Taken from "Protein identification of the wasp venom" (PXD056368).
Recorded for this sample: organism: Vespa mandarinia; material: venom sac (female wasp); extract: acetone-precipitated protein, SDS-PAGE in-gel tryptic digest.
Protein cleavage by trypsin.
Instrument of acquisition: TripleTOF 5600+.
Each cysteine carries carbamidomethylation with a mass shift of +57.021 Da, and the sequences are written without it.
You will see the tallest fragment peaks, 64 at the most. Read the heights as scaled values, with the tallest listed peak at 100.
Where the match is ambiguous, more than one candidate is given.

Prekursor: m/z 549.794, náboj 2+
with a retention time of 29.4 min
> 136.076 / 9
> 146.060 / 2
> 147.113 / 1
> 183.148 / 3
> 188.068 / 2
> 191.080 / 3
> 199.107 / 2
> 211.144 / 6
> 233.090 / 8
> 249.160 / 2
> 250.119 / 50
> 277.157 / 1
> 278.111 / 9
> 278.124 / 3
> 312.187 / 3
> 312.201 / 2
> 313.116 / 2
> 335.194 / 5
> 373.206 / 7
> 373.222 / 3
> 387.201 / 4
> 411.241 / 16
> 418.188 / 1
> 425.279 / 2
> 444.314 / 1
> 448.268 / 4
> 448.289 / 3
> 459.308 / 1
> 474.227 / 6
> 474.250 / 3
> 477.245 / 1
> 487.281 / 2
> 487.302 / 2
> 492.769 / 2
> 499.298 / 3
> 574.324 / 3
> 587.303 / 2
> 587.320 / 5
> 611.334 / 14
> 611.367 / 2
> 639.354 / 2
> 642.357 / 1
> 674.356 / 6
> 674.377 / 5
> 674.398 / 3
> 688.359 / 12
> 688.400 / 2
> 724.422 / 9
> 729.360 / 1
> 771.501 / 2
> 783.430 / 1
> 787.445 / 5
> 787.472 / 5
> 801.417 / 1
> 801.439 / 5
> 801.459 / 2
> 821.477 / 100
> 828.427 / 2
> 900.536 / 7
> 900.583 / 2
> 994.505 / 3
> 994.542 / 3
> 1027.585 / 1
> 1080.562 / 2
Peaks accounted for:
147.11	y1
335.19	y3
448.27	y4
611.33	y5
724.42	y6
821.48	y7
411.24	y7^2
492.77	y8^2
278.11	b2
250.12	a2
183.15	int PL-CO
211.14	int PL
574.32	int PLYLS
136.08	imm Y
Ranked matches:
- NYPLYLSTK: 99%
Chemical formula: C52H79N11O15
Calculated monoisotopic mass: 1097.5757 Da
Share of listed intensity explained: 60%